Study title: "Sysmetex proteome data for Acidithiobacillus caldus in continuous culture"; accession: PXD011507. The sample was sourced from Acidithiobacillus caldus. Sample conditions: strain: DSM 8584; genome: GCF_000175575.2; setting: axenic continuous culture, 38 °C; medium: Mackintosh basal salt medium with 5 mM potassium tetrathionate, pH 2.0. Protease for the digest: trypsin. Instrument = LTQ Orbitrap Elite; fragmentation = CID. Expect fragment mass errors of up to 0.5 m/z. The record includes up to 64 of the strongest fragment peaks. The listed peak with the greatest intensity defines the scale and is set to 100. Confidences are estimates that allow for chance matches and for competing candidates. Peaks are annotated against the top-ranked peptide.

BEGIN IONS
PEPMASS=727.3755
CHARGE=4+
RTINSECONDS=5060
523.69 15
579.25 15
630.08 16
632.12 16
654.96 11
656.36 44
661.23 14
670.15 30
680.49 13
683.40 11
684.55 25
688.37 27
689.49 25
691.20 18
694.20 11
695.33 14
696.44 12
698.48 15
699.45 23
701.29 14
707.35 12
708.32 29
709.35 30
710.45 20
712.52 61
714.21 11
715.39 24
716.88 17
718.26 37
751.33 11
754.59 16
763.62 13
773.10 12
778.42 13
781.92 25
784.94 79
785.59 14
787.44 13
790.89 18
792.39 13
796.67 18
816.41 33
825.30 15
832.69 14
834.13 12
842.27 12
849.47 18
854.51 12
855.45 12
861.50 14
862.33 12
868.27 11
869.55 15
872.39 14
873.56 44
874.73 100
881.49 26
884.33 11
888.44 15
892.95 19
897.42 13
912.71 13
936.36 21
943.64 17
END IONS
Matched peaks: 784.94 [y15(2+)]; 718.26 [y7]; 670.15 [b12(2+)]; 688.37 [b6]; 892.95 [y17(2+)]; 849.47 [y16(2+)]; 943.64 [y18(2+)]; 888.44 [y9]; 654.96 [y13(2+)]
Sequence: DKIPSFSFVTSEPYIGHLGIQGVGDSR - 0.90
Modified residues: none
Theoretical neutral mass: 2905.4610 Da
Precursor error: +4.1 ppm
Intensity explained: 19%
Backbone bonds with an ion: 8 of 26
Protein's organism: Acidithiobacillus caldus